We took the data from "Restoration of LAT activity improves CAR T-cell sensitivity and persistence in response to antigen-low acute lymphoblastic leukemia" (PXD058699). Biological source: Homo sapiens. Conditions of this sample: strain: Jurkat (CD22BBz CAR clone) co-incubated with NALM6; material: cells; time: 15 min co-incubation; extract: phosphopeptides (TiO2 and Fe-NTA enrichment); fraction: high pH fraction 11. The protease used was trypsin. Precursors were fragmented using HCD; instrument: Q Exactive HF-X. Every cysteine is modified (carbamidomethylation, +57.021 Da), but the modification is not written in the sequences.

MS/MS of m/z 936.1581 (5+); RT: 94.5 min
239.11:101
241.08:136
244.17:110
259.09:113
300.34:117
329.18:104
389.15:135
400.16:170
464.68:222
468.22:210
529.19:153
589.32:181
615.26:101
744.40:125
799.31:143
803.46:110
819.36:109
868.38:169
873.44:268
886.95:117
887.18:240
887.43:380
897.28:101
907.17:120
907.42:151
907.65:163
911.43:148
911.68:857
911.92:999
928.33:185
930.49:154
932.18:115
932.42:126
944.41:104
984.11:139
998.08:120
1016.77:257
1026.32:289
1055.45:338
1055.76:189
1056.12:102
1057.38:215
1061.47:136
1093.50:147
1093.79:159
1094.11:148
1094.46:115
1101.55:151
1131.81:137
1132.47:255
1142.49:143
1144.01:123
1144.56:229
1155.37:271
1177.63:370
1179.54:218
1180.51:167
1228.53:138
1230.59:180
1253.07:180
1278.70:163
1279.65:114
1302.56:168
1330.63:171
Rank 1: HTTQM(+15.99)S(+79.97)DEEEDDDGCDLFADS(+79.97)EKEEEDIEDIEENTRPK (90%)
Elemental formula: C180H276N48O90P2S2; Calculated monoisotopic mass: 4675.7412 Da; Mass error: +2.8 ppm; Neutral mass: 4675.754 Da
Interpreted peaks:
239.11:101 (b2)
241.08:136 (?)
244.17:110 (y2)
259.09:113 (?)
300.34:117 (?)
329.18:104 (?)
389.15:135 (int(CDL))
400.16:170 (b7-H3PO4++)
464.68:222 (b8-H3PO4++)
468.22:210 (b4)
529.19:153 (b9-H3PO4++)
589.32:181 (?)
615.26:101 (b5)
744.40:125 (y6)
799.31:143 (b7-H3PO4)
803.46:110 (?)
819.36:109 (y20+++)
868.38:169 (y21+++)
873.44:268 (y7)
886.95:117 (?)
887.18:240 (?)
887.43:380 (?)
897.28:101 (b7)
907.17:120 (?)
907.42:151 (?)
907.65:163 (?)
911.43:148 (?)
911.68:857 (?)
911.92:999 (?)
928.33:185 (?)
930.49:154 (?)
932.18:115 (?)
932.42:126 (?)
944.41:104 (y23+++)
984.11:139 (?)
998.08:120 (?)
1016.77:257 (y25+++)
1026.32:289 (b8)
1055.45:338 (?)
1055.76:189 (?)
1056.12:102 (?)
1057.38:215 (b9-H3PO4)
1061.47:136 (?)
1093.50:147 (?)
1093.79:159 (?)
1094.11:148 (?)
1094.46:115 (?)
1101.55:151 (y9)
1131.81:137 (y28+++)
1132.47:255 (?)
1142.49:143 (?)
1144.01:123 (y19-H3PO4++)
1144.56:229 (?)
1155.37:271 (b9)
1177.63:370 (?)
1179.54:218 (y20-H3PO4++)
1180.51:167 (?)
1228.53:138 (y20++)
1230.59:180 (y10)
1253.07:180 (y21-H3PO4++)
1278.70:163 (?)
1279.65:114 (?)
1302.56:168 (?)
1330.63:171 (?)